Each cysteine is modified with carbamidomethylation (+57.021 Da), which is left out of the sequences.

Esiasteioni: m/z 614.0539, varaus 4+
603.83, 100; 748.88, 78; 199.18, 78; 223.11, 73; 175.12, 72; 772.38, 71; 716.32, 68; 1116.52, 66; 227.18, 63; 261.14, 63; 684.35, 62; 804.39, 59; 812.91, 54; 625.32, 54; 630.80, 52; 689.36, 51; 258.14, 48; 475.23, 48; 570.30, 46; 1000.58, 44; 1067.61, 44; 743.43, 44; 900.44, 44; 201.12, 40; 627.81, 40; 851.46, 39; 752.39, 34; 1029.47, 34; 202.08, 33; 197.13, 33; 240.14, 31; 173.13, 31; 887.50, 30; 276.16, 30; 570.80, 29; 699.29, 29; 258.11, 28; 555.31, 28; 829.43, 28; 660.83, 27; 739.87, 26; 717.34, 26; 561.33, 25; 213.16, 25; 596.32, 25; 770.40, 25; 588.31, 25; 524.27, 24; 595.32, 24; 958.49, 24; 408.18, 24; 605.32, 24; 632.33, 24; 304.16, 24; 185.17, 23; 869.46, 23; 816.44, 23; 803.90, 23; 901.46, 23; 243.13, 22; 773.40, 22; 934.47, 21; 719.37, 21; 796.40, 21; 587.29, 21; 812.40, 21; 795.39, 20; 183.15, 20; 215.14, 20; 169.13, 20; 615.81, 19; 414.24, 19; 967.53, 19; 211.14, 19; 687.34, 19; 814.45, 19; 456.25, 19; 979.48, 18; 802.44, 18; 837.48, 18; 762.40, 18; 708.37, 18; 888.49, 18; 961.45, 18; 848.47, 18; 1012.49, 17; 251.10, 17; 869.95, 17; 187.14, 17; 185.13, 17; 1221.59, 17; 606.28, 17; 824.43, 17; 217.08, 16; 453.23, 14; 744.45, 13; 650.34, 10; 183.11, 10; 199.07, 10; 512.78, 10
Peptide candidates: {"SNEKQELQELN(+0.98)DRFANFIEK": "firm, 98%"}
Calculated monoisotopic mass: 2452.1870 Da | Precursor mass error: -0.2 ppm | Observed mass: 2452.186 Da | Order not shown by the fragments: S1-N2, K4-Q5, R13-A15, N16-I18, E19-K20
Peaks accounted for: 202.08: b2; 258.14: y2-H2O; 276.16: y2; 512.78: y8^2+; 570.30: y9^2+; 587.29: b5; 627.81: y10^2+; 632.33: y5-H2O; 650.34: y5; 684.35: y11^2+; 699.29: b6-NH3; 708.37: y17^3+; 716.32: b6; 739.87: y12-H2O^2+; 748.88: y12^2+; 803.90: y13-H2O^2+; 804.39: y13-NH3^2+; 812.91: y13^2+; 869.46: y14^2+

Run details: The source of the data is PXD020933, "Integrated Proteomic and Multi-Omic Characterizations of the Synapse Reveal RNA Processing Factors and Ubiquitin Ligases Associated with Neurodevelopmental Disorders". Organisms in this study: Homo sapiens and Mus musculus. PSD fractionation (sucrose/Triton/deoxycholate) or antibody immunoprecipitation from cortex lysate; SDS-PAGE, gel slices trypsin-digested, peptides extracted, stage-tip desalting; nanoLC (EASY-nLC1200) on Q Exactive Plus Orbitrap. Conditions of this sample: strain: hiPSC-derived induced neurons; material: induced neurons; time: 3 weeks; extract: postsynaptic density fraction. Protein cleavage by trypsin. The fragments were produced by HCD.